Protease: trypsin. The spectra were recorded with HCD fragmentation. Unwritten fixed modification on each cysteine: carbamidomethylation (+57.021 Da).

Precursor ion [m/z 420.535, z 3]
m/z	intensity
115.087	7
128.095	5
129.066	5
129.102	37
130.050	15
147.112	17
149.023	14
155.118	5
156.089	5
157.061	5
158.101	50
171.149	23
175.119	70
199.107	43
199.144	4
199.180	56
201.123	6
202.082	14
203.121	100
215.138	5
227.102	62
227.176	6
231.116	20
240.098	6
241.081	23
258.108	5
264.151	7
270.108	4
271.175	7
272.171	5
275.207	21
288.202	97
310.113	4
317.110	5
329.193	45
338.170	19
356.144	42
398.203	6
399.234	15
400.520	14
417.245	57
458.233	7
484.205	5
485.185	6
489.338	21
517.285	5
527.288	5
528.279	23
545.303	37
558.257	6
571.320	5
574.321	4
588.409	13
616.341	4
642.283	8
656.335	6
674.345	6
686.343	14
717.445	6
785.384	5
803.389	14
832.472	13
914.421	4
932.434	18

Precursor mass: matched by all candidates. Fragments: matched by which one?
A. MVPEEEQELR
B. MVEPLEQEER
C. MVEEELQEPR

Option A: MVPEEEQELR.

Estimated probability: 0.99
Fragment ions:
  175.12 y1
  199.11 internal PE-CO
  203.12 a2
  227.10 internal PE
  231.12 b2
  240.10 internal EQ-H2O
  258.11 internal EQ
  264.15 y4-H2O^2
  271.18 y2-NH3
  288.20 y2
  356.14 internal PEE
  399.23 y3-H2O
  417.25 y3
  485.19 internal PEEE
  527.29 y4-H2O
  528.28 y4-NH3
  545.30 y4
  656.34 y5-H2O
  674.35 y5
  785.38 y6-H2O
  803.39 y6
  914.42 y7-H2O
  932.43 y7